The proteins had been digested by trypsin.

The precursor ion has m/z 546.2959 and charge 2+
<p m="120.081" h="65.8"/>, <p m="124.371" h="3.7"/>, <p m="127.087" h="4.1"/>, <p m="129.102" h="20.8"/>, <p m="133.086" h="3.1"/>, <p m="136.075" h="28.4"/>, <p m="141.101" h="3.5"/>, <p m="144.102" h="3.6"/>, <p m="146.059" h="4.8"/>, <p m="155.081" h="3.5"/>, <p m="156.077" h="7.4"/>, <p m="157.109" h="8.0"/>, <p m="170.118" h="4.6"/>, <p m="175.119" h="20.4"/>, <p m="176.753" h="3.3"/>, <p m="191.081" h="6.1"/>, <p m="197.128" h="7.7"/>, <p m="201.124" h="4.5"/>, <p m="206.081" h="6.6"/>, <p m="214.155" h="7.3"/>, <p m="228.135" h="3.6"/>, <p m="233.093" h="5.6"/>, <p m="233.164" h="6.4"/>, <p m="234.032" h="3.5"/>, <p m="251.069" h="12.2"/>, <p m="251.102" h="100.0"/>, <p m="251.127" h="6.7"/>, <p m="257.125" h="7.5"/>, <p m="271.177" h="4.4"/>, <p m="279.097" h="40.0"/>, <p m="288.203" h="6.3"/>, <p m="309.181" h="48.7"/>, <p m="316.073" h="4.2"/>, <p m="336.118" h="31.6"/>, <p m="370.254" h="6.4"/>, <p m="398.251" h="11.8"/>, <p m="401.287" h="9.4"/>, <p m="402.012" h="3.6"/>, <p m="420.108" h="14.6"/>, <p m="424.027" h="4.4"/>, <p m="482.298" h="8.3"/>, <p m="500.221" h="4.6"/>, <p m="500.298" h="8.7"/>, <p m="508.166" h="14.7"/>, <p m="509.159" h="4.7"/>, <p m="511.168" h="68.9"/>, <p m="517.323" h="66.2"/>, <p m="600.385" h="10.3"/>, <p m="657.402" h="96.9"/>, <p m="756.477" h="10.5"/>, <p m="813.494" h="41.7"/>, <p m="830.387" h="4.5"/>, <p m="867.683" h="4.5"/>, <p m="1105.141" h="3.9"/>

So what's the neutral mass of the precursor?
(m/z − 1.00728) × 2 = 1090.577 Da.

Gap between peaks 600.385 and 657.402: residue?
Gap 57.017: glycine (G), residue mass 57.021.

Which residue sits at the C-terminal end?
That is arginine (R).

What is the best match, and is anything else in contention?
DYGVGAQILR [very high]

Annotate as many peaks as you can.
251.10 -> a2, 657.40 -> y6, 813.49 -> y8, 279.10 -> b2, 336.12 -> b3, 136.08 -> imm. Y, 175.12 -> y1, 756.48 -> y7, 600.39 -> y5, 401.29 -> y3, 157.11 -> y1-H2O, 257.13 -> int(GAQ), 288.20 -> y2, 271.18 -> y2-NH3, 228.14 -> int(VGA)

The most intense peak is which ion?
m/z 251.102, ion a2, the first 2 residues (DY), charge 1+, minus CO.